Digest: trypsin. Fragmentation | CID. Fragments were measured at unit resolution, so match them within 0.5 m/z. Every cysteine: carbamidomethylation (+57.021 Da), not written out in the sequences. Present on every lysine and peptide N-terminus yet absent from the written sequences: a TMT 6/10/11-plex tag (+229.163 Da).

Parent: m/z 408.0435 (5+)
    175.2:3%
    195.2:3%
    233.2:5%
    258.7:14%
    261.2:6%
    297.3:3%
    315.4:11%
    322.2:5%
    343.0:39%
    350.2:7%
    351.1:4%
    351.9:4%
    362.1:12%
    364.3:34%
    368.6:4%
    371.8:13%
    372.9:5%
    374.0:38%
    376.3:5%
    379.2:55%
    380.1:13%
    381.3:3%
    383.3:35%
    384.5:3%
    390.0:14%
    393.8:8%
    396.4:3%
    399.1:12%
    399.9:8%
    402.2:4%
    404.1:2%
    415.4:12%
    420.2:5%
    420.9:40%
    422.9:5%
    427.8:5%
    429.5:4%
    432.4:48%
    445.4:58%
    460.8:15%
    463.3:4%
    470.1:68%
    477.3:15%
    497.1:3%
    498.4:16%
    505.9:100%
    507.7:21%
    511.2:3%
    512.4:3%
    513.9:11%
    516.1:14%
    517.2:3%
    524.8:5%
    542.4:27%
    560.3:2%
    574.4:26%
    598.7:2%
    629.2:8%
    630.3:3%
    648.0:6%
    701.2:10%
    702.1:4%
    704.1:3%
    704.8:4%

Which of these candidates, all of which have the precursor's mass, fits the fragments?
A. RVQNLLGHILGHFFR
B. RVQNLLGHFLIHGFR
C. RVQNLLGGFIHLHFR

B = RVQNLLGHFLIHGFR. b and y ions matched: 16 for A, 27 for B and 12 for C.

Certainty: 99%
Ion assignments:
175.2 → y1+
258.7 → y4++
315.4 → y5++
322.2 → y2+
343.0 → y8+++
362.1 → y9+++ or y3-NH3+
364.3 → b4++
371.8 → y6++
379.2 → y3+
380.1 → y3+ M+1
383.3 → b8+++
420.9 → b5++
432.4 → b9+++
445.4 → y7++
470.1 → b10+++
477.3 → b6++
505.9 → b7++
507.7 → b11+++
513.9 → y8++
516.1 → y4+
517.2 → y4+ M+1
542.4 → y9++
574.4 → b8++
629.2 → y5+
630.3 → y5+ M+1